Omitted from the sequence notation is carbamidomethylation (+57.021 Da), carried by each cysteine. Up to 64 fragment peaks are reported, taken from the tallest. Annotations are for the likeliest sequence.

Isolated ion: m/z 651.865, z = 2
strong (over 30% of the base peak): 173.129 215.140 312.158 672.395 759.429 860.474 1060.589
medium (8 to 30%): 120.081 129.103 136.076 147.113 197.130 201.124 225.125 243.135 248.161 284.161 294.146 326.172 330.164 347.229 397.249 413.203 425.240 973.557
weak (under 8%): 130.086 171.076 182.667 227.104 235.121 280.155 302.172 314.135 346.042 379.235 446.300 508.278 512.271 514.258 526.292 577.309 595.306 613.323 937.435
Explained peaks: y1 147.113 | y2 248.161 | y3 347.229 | y4 446.300 | y6 672.395 | y7 759.429 | y8 860.474 | y9 973.557 | y10 1060.589 | b2 243.135 | b3 330.164 | y1-H2O 129.103 | y1-NH3 130.086 | b2-H2O 225.125 | b3-H2O 312.158 | b4-H2O 425.240 | b5-H2O 526.292 | b6-H2O 613.323 | a2 215.140 | a3 302.172 | internal LS-CO 173.129 | internal LS 201.124 | internal PE 227.104 | internal SPE 314.135 | internal PEV 326.172 | internal SPEV 413.203
Interpretation: ELSLTSPEVVTK
P(correct): 99%
Mods: none
Monoisotopic mass: 1301.7078 Da
Explained intensity: 80%
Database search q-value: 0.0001

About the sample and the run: Species of origin: Arabidopsis thaliana. The sample: strain: Col-0; genotype: wild type; material: seedlings (cotyledons); treatment: none (no lincomycin); time: 6 days after sowing; extract: soluble protein fraction. Enzymatic digestion was performed using trypsin. These spectra were measured on Q Exactive.